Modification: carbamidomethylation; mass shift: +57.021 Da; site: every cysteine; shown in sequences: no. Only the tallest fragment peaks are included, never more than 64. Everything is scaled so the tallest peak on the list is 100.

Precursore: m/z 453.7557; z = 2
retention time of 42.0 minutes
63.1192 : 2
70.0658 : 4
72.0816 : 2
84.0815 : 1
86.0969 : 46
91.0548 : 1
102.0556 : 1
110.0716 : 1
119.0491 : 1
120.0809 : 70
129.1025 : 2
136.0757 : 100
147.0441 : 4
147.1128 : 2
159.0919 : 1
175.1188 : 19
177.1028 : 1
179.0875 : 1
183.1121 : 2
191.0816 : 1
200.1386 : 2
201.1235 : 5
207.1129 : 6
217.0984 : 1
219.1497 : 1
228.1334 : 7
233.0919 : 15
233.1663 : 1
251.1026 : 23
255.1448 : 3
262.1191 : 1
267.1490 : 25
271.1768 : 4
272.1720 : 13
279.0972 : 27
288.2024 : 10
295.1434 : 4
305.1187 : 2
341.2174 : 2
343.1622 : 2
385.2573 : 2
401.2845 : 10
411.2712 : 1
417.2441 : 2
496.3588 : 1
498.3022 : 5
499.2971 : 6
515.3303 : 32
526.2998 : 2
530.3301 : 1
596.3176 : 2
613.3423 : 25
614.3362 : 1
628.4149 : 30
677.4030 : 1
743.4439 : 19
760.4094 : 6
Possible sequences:
1. YDINILR | 0.99
Mods: none; Chemical formula: C41H67N11O12; Error: -0.2 ppm; Matched intensity: 60%; Backbone bonds with an ion: 6 of 6; Neutral mass: 905.497 Da
Annotation:
86.0969 → Imm-L/I
136.0757 → Imm-Y
175.1188 → y1+
200.1386 → internal IN-CO
228.1334 → internal IN
251.1026 → a2+
271.1768 → y2-NH3+
279.0972 → b2+
288.2024 → y2+
341.2174 → internal INI
343.1622 → internal DIN
401.2845 → y3+
498.3022 → y4-NH3+
515.3303 → y4+
628.4149 → y5+
743.4439 → y6+

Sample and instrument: The sample was sourced from Psylliodes chrysocephalus. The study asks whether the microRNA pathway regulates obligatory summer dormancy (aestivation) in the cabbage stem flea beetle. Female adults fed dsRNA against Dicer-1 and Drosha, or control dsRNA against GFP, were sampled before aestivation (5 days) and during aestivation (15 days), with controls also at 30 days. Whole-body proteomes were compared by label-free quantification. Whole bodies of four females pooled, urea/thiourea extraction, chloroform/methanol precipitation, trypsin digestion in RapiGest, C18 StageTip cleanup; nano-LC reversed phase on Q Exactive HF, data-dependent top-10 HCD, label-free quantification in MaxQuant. The sample: material: whole body, adult females (pool of 4). The protease used was trypsin. These are HCD spectra.